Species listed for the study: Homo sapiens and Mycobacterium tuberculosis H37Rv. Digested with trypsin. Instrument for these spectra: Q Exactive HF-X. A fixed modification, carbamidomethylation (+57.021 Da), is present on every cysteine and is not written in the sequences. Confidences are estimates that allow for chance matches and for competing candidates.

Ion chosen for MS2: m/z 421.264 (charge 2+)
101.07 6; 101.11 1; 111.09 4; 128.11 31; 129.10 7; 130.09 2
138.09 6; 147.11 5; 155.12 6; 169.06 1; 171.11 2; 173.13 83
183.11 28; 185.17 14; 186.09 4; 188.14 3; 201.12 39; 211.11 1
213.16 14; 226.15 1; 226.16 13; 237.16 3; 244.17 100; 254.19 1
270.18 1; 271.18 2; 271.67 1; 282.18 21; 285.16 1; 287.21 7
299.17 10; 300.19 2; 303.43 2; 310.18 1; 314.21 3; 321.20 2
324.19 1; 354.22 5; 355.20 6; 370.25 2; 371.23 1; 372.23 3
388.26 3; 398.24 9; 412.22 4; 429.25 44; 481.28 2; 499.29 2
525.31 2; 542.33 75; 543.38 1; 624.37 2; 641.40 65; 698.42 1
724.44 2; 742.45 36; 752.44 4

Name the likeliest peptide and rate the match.
VTVLGQPK
How sure: 0.99
Alternatives: none

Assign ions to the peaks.
101.07 [immonium Q], 101.11 [immonium K], 129.10 [y1-H2O], 130.09 [y1-NH3], 147.11 [y1], 171.11 [internal-LG], 173.13 [a2], 183.11 [b2-H2O], 185.17 [internal-VL-CO], 186.09 [internal-GQ], 201.12 [b2], 213.16 [internal-VL], 226.16 [y2-H2O], 244.17 [y2], 270.18 [internal-VLG], 271.67 [y5^2], 282.18 [b3-H2O], 299.17 [internal-LGQ], 300.19 [b3], 314.21 [internal-TVL], 321.20 [y6^2], 354.22 [y3-H2O], 355.20 [y3-NH3], 371.23 [internal-TVLG], 372.23 [y3], 398.24 [internal-VLGQ], 412.22 [y4-NH3], 429.25 [y4], 525.31 [y5-NH3], 542.33 [y5], 624.37 [y6-NH3], 641.40 [y6], 724.44 [y7-H2O], 742.45 [y7]

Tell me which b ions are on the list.
b2 and b3.

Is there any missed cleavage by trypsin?
No.